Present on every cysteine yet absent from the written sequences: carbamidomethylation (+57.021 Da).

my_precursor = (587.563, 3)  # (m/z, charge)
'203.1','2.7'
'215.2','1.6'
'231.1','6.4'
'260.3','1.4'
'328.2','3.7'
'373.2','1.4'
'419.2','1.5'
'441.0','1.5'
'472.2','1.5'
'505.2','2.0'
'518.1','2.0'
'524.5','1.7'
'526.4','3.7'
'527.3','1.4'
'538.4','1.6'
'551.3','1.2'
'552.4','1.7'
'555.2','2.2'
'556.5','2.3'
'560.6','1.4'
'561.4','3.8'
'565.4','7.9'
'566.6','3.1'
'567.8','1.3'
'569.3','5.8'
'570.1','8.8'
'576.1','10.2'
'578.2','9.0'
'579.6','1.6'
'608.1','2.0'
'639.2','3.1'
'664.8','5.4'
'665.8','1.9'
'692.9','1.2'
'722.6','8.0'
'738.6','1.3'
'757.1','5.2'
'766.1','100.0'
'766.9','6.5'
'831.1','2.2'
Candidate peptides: unknown

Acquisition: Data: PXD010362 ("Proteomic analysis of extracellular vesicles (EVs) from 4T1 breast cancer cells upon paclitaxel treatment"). Sample: Mus musculus. Experimental condition: strain: 4T1; material: extracellular vesicles; treatment: paclitaxel; time: 72 h; medium: EV-depleted medium with 5% FBS. Analysis was carried out on LTQ Orbitrap Elite. Fragment m/z values are accurate only to about 0.5.